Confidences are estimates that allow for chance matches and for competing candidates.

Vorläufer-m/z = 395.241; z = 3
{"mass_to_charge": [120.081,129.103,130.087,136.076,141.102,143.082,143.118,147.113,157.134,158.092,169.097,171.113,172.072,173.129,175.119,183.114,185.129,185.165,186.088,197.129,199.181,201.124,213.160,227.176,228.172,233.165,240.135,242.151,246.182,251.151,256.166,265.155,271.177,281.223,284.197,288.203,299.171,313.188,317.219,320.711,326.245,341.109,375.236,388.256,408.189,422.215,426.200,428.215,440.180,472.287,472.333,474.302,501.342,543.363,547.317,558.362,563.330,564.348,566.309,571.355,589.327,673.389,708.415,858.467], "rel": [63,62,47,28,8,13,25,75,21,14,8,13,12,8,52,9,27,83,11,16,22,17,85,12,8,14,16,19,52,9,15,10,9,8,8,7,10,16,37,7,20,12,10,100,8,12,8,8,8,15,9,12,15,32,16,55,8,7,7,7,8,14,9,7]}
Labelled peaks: [(147.113, "y1"), (246.182, "y2"), (317.219, "y3"), (388.256, "y4"), (501.342, "y5"), (558.362, "y6"), (673.389, "y7"), (858.467, "y9"), (213.160, "b2"), (326.245, "b3"), (129.103, "y1-18"), (130.087, "y1-17"), (228.172, "y2-18"), (185.165, "a2"), (143.082, "AA internal"), (143.118, "GI-28 internal"), (157.134, "IA-28 internal"), (158.092, "AN-28 internal"), (171.113, "GI internal"), (185.129, "IA internal"), (186.088, "AN internal"), (199.181, "LI-28 internal"), (227.176, "LI internal"), (242.151, "GIA internal"), (256.166, "IAA internal"), (299.171, "IAN internal"), (313.188, "GIAA internal")]
Possible sequences: {"VLIANN(+0.98)GIAAVK": "98%"}
Modified residues: deamidation on N6; Monoisotopic mass: 1182.6972 Da; Intensity explained: 63%; Backbone bonds with an ion: 9 of 11; Neutral mass: 1182.701 Da; Order not shown by the fragments: V1-L2, A4-N5

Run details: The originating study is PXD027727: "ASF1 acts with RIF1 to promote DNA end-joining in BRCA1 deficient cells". This sample is of Homo sapiens origin. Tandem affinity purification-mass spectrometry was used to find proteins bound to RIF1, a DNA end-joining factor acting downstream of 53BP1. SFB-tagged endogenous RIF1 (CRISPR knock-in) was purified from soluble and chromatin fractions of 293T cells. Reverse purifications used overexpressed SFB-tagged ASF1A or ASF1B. Sample details: strain: HEK293T; material: cells; genotype: SFB tag knock-in at endogenous RIF1 N-terminus; treatment: bait: SFB-RIF1; extract: soluble fraction, tandem affinity purification. Cleavage enzyme: trypsin. The peptide ions were fragmented by HCD; the mass spectrometer was Q Exactive HF.